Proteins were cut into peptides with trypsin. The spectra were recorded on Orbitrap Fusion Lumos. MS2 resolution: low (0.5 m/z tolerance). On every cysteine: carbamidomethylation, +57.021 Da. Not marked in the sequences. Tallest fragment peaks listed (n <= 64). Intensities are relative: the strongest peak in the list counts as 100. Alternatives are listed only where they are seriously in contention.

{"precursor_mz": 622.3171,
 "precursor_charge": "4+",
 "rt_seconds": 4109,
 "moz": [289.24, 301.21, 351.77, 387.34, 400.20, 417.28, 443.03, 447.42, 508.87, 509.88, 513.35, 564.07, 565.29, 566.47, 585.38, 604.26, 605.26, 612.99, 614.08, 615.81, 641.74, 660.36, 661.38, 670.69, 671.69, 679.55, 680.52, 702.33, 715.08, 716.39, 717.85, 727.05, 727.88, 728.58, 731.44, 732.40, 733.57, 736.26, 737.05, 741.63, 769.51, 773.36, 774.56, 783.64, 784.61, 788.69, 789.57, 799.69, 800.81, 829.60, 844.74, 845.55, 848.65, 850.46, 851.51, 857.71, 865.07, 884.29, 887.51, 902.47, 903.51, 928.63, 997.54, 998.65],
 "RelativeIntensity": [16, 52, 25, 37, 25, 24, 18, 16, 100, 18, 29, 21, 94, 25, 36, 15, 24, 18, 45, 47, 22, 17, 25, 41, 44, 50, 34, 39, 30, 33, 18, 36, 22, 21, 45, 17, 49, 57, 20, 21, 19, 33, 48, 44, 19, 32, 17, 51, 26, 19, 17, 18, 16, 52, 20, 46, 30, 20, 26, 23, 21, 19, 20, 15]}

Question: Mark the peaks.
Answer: y2 (289.24) | y5++ (351.77) | b6++ or y6++ (387.34) | b3-NH3 or y3-H2O (400.20) | b3 (417.28) | b8++ (508.87) | y4 (565.29) | y4 M+1 (566.47) | y10++ (615.81) | b5 (660.36) | y11++ (679.55) | y5 (702.33) | y12++ or b12++ (736.26) | y6 or b6 (773.36) | b14-H2O++ or y14-H2O++ (848.65) | y14++ or b14++ (857.71) | b7 (887.51) | y7 (902.47) | y8-H2O (997.54) | y8-H2O M+1 (998.65)

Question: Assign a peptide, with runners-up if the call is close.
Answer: RMEKDLNELQTLIEAHFENR
Estimated probability: 0.99

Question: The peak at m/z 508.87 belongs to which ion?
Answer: mz=508.87; ion=b8++; description=the first 8 residues (RMEKDLNE), charge 2+

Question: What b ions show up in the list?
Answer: b3, b5, b7 and b8.

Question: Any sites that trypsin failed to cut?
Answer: The peptide has 2, after R1 and K4.

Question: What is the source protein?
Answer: Troponin T, cardiac muscle (Tnnt2, P50753), residues 106 to 125.